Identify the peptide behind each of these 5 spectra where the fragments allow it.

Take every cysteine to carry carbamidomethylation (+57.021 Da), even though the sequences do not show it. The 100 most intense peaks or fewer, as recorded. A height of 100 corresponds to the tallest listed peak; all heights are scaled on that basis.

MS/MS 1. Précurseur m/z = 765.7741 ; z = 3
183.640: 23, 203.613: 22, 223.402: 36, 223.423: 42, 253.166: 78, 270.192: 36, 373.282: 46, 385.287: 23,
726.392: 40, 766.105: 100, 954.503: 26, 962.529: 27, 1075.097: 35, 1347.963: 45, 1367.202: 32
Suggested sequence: LRPPFDIDDILDRLKDLIK - 0.90
Theoretical neutral mass: 2294.2998 Da
Peak labels: 253.166 -> b2-17, 270.192 -> b2, 373.282 -> y3, 726.392 -> b6, 954.503 -> b8, 1075.097 -> b18^2

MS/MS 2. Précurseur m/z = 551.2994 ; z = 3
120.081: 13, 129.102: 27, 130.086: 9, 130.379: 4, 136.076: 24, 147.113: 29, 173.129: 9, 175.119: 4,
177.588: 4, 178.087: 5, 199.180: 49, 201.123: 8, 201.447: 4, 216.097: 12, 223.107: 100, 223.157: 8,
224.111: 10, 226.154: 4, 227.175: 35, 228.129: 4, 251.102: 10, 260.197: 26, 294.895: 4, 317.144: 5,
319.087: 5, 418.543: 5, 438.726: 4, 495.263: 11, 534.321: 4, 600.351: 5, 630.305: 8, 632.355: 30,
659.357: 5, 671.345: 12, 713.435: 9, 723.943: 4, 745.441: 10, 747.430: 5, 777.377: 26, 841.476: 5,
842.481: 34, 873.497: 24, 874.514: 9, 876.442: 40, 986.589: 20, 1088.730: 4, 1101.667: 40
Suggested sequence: SYSQTVIQITMPKR - 0.90
Theoretical neutral mass: 1650.8763 Da
Peak labels: 136.076 -> Imm-Y, 175.119 -> y1, 223.107 -> a2, 224.111 -> a2 isotope, 251.102 -> b2, 317.144 -> int. SQT, 534.321 -> y9-18^2, 632.355 -> y5, 745.441 -> y6, 873.497 -> y7, 986.589 -> y8

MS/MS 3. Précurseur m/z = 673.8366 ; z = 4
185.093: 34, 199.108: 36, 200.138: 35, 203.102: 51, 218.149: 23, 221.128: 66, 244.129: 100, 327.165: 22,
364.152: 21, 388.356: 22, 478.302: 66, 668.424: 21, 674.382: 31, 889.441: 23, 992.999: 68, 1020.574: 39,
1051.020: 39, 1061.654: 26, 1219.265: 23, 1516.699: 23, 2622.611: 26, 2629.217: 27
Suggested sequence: SGVTTFDAWQVHDDLEKVADFLAK - 0.60 / something else - 0.40
Peak labels: 185.093 -> int. TT-18, 200.138 -> y2-18, 203.102 -> int. TT, 218.149 -> y2, 244.129 -> b3, 327.165 -> b4-18, 364.152 -> int. TFD, 478.302 -> y4, 1020.574 -> y9

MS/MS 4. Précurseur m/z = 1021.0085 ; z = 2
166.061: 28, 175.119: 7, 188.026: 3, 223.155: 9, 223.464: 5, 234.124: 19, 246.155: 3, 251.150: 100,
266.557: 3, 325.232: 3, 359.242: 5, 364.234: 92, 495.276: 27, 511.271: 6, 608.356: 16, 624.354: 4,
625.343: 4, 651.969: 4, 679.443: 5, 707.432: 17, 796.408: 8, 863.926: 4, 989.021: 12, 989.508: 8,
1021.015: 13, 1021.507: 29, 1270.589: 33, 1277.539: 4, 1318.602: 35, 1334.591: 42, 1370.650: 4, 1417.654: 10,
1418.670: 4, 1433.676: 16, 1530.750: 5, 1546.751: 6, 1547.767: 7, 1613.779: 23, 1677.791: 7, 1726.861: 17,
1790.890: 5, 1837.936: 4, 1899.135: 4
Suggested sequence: IHLMLVGGNYM[Oxidation]GNHELAR - 0.99
Theoretical neutral mass: 2040.0033 Da
Peak labels: 175.119 -> y1, 223.155 -> a2, 246.155 -> y2, 251.150 -> b2, 359.242 -> y3, 364.234 -> b3, 495.276 -> b4, 608.356 -> b5, 625.343 -> y5, 707.432 -> b6, 796.408 -> y7, 1021.015 -> precursor^2, 1270.589 -> y12-64, 1334.591 -> y12, 1433.676 -> y13, 1546.751 -> y14, 1613.779 -> y15-64, 1677.791 -> y15, 1790.890 -> y16

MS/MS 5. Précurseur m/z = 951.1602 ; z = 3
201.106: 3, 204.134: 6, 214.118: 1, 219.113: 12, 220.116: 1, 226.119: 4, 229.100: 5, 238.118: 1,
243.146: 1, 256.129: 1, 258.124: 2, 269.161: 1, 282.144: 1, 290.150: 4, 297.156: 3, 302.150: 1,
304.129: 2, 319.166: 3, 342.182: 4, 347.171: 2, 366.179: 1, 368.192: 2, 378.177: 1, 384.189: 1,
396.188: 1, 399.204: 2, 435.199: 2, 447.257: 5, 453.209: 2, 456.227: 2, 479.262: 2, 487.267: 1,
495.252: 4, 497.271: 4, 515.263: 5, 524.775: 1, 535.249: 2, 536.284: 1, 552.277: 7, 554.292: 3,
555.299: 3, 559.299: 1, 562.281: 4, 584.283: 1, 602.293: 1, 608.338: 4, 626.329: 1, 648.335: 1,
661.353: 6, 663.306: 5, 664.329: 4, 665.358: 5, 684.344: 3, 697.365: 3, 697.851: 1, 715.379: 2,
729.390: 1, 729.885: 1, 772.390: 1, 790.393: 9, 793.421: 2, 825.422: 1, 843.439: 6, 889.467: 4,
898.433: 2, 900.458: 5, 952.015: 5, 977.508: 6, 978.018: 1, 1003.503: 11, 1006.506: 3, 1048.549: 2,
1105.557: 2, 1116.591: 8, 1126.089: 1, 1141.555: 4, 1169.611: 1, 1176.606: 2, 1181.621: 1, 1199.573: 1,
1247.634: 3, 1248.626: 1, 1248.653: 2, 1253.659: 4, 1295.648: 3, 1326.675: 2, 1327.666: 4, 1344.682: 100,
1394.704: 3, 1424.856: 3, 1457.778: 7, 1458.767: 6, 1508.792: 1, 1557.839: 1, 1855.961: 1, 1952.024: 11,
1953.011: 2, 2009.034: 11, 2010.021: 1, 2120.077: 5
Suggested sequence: AFAGPASLQGPPSNVLPMLNVEVDKDGK - 0.99
Theoretical neutral mass: 2850.4586 Da
Peak labels: 201.106 -> b2-18, 204.134 -> y2, 214.118 -> int. NV, 219.113 -> b2, 220.116 -> b2 isotope, 226.119 -> int. AGP, 229.100 -> int. PM, 238.118 -> int. PAS-18, 256.129 -> int. PAS, 282.144 -> int. PPS, 290.150 -> b3, 297.156 -> int. AGPA, 319.166 -> y3, 342.182 -> int. LPM, 347.171 -> b4, 396.188 -> int. PPSN, 447.257 -> y4, 456.227 -> int. PMLN, 487.267 -> a6, 497.271 -> int. PASLQ, 515.263 -> b6, 554.292 -> int. PASLQG, 555.299 -> int. PMLNV, 562.281 -> y5, 584.283 -> b7-18, 602.293 -> b7, 608.338 -> int. PPSNVL, 661.353 -> y6, 664.329 -> y12-17^2, 684.344 -> int. PMLNVE, 697.365 -> b8-18, 715.379 -> b8, 729.390 -> y13^2, 729.885 -> y13^2 isotope, 772.390 -> y7-18, 790.393 -> y7, 825.422 -> b9-18, 843.439 -> b9, 889.467 -> y8, 900.458 -> b10, 1003.503 -> y9, 1116.591 -> y10, 1247.634 -> y11, 1295.648 -> b14, 1326.675 -> y12-18, 1327.666 -> y12-17, 1344.682 -> y12, 1394.704 -> b15, 1457.778 -> y13, 1952.024 -> y18, 1953.011 -> y18 isotope, 2009.034 -> y19, 2010.021 -> y19 isotope, 2120.077 -> y20-17

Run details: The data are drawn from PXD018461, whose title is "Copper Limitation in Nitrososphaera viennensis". The material is from Nitrososphaera viennensis EN76. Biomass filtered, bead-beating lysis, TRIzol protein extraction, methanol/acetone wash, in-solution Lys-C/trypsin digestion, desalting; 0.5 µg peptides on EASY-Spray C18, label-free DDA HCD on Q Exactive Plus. Cleaved with trypsin. The instrument was Q Exactive Plus. The peak lists were processed by MaxQuant, which moves fragments of known charge to their 1+ m/z.